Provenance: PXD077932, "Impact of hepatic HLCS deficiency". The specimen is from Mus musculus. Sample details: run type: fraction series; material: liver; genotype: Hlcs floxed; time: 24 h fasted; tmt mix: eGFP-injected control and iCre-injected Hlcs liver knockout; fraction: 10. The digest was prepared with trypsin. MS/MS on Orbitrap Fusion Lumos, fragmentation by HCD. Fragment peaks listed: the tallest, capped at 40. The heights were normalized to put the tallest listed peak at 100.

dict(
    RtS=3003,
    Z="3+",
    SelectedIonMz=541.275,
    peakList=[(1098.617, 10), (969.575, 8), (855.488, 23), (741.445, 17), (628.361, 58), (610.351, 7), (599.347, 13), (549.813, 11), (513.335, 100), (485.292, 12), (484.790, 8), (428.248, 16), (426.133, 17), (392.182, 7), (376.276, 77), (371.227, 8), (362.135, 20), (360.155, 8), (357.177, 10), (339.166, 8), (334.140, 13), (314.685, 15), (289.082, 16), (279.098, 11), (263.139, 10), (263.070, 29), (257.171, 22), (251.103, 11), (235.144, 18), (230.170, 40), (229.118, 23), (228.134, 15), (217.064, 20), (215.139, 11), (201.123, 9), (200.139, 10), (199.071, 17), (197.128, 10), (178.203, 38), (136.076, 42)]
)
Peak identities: 513.34 is y2 | 376.28 is y1 | 628.36 is y3 | 136.08 is Imm-Y | 230.17 is whole tag | 263.07 is b2 | 229.12 is internal-VE | 855.49 is y5 | 257.17 is y2++ | 362.14 is b3-CH4SO | 235.14 is internal-YV-CO | 426.13 is b3 | 199.07 is b2-CH4SO | 741.45 is y4 | 428.25 is y5++ | 314.69 is y3++ | 228.13 is internal-IN | 279.10 is internal-DY | 251.10 is internal-DY-CO | 357.18 is internal-EIN | 200.14 is internal-IN-CO | 263.14 is internal-YV | 201.12 is internal-VE-CO | 484.79 is y6++ | 371.23 is y4++ | 339.17 is internal-EIN-H2O | 610.35 is y3-H2O | 392.18 is internal-YVE
Candidate peptides:
#1 M(+15.99)DYVEINIDHK(+229.16)	99%
Mods: oxidation on M1 and a TMT 6/10/11-plex tag on K11; Monoisotopic mass: 1620.8020 Da; Source protein: Vigilin (Hdlbp, Q8VDJ3); Residues: 435-445; Species: Mus musculus; Measured neutral mass: 1620.803 Da; Order not shown by the fragments: M1-D2, V4-E5